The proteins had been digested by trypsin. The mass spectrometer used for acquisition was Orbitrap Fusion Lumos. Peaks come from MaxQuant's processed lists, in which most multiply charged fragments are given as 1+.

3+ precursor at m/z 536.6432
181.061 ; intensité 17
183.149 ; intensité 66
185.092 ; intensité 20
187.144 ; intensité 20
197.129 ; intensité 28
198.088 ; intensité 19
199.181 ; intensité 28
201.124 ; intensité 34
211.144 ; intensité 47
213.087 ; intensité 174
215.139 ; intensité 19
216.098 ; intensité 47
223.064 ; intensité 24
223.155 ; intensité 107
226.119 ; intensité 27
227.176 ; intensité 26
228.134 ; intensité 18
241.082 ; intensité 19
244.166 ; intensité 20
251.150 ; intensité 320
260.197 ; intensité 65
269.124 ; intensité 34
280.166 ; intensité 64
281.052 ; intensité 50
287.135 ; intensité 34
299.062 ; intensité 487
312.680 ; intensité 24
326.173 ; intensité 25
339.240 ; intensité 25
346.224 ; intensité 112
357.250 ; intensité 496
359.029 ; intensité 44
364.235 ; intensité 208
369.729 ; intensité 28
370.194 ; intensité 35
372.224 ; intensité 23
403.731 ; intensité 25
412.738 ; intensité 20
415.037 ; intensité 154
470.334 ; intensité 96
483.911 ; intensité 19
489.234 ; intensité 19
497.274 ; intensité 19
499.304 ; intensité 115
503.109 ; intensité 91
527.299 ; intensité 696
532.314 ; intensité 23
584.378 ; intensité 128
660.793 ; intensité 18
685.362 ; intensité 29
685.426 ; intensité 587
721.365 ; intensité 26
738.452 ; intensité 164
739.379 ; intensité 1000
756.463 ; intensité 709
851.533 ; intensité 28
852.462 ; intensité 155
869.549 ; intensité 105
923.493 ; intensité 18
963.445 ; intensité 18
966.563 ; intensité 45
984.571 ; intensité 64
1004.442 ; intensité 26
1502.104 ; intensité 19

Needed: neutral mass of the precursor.
1606.908 Da; that is (m/z − 1.00728) times 3.

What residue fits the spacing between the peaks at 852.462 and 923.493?
The interval measures 71.031 and matches alanine (A), residue mass 71.037.

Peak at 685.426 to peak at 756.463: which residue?
It works out to 71.037, which fits alanine (A) (residue mass 71.037).

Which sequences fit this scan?
HLLYPDIATNLPLK
P(correct): 99%

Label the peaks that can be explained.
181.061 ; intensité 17 [?]
183.149 ; intensité 66 [int(LP-CO)]
185.092 ; intensité 20 [int(PD-CO)]
187.144 ; intensité 20 [?]
197.129 ; intensité 28 [?]
198.088 ; intensité 19 [int(TN-H2O)]
199.181 ; intensité 28 [int(LL-CO)]
201.124 ; intensité 34 [?]
211.144 ; intensité 47 [int(LP)]
213.087 ; intensité 174 [int(PD)]
215.139 ; intensité 19 [?]
216.098 ; intensité 47 [int(TN)]
223.064 ; intensité 24 [?]
223.155 ; intensité 107 [a2]
226.119 ; intensité 27 [?]
227.176 ; intensité 26 [int(LL)]
228.134 ; intensité 18 [int(NL)]
241.082 ; intensité 19 [?]
244.166 ; intensité 20 [?]
251.150 ; intensité 320 [b2]
260.197 ; intensité 65 [y2]
269.124 ; intensité 34 [int(ATN-H2O)]
280.166 ; intensité 64 [?]
281.052 ; intensité 50 [?]
287.135 ; intensité 34 [int(ATN)]
299.062 ; intensité 487 [?]
312.680 ; intensité 24 [b5(2+)]
326.173 ; intensité 25 [int(PDI)]
339.240 ; intensité 25 [y3-H2O]
346.224 ; intensité 112 [b3-H2O]
357.250 ; intensité 496 [y3]
359.029 ; intensité 44 [?]
364.235 ; intensité 208 [b3]
369.729 ; intensité 28 [y7-H2O(2+)]
370.194 ; intensité 35 [b6(2+)]
372.224 ; intensité 23 [?]
403.731 ; intensité 25 [?]
412.738 ; intensité 20 [?]
415.037 ; intensité 154 [?]
470.334 ; intensité 96 [y4]
483.911 ; intensité 19 [?]
489.234 ; intensité 19 [int(LYPD)]
497.274 ; intensité 19 [?]
499.304 ; intensité 115 [a4]
503.109 ; intensité 91 [?]
527.299 ; intensité 696 [b4]
532.314 ; intensité 23 [y10-H2O(2+)]
584.378 ; intensité 128 [y5]
660.793 ; intensité 18 [?]
685.362 ; intensité 29 [?]
685.426 ; intensité 587 [y6]
721.365 ; intensité 26 [b6-H2O]
738.452 ; intensité 164 [y7-H2O]
739.379 ; intensité 1000 [b6]
756.463 ; intensité 709 [y7]
851.533 ; intensité 28 [y8-H2O]
852.462 ; intensité 155 [b7]
869.549 ; intensité 105 [y8]
923.493 ; intensité 18 [b8]
963.445 ; intensité 18 [?]
966.563 ; intensité 45 [y9-H2O]
984.571 ; intensité 64 [y9]
1004.442 ; intensité 26 [?]
1502.104 ; intensité 19 [?]

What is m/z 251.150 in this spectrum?
m/z 251.150 corresponds to b2, i.e. the first 2 residues (HL), charge 1+.

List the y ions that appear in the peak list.
y2, y3, y4, y5, y6, y7, y8 and y9.

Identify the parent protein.
Ubiquitin carboxyl-terminal hydrolase 2 (UBP2, Q01476), residues 58 to 71.

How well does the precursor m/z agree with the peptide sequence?
Calculated m/z: 536.6434; error: -0.3 ppm.